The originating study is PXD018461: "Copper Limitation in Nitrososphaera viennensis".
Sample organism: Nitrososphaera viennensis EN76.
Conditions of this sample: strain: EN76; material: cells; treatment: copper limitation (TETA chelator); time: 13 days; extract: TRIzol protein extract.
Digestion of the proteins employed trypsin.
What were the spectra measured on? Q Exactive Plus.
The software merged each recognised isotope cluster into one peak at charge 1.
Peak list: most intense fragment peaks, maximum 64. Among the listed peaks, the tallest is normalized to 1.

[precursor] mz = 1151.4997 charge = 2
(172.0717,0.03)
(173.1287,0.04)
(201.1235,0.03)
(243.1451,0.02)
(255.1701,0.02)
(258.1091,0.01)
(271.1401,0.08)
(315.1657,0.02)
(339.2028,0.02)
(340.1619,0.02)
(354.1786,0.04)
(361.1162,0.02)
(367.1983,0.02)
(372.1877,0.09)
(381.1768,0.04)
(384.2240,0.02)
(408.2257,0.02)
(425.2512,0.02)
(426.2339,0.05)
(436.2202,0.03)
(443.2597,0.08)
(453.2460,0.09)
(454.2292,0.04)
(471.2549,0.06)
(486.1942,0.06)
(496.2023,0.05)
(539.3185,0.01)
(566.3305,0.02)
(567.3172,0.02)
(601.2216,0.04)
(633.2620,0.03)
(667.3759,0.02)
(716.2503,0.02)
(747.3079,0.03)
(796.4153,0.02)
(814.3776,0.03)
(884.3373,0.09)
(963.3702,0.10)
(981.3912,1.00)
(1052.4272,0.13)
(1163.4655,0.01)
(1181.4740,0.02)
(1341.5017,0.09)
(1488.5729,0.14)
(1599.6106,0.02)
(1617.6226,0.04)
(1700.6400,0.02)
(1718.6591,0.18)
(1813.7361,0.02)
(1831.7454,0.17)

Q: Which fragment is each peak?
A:
486.1942 y4
601.2216 y5 +D
716.2503 y6 +D
884.3373 y8 +PA
981.3912 y9 +P
1052.4272 y10 +A
1181.4740 y11 +E
1341.5017 y12 +C[Carbamidomethyl]
1488.5729 y13 +F
1617.6226 y14 +E
1718.6591 y15 +T
1831.7454 y16 +L
201.1235 b2 +SL
315.1657 b3 +N
372.1877 b4 +G
471.2549 b5 +V
1163.4655 y11-H2O
1599.6106 y14-H2O
1700.6400 y15-H2O
1813.7361 y16-H2O
354.1786 b4-H2O
453.2460 b5-H2O
454.2292 b5-NH3
566.3305 b6-H2O
567.3172 b6-NH3
667.3759 b7-H2O
796.4153 b8-H2O
173.1287 a2
443.2597 a5
172.0717 internal NG
271.1401 internal NGV
361.1162 internal C[Carbamidomethyl]EA
381.1768 internal PPAD
384.2240 internal LNGV
496.2023 internal PPADD
633.2620 internal PPADDH

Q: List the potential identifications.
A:
#1 SLNGVLTEFC[Carbamidomethyl]EAPPADDHNSE, probability 99%

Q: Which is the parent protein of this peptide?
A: Methylmalonyl-CoA epimerase (NVIE_028610, A0A060HPR9), residues 118 to 138.

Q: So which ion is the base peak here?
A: The signal at m/z 981.3912 corresponds to y9, namely the last 9 residues (PPADDHNSE), charge 1+.

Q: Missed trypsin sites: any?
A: None were missed.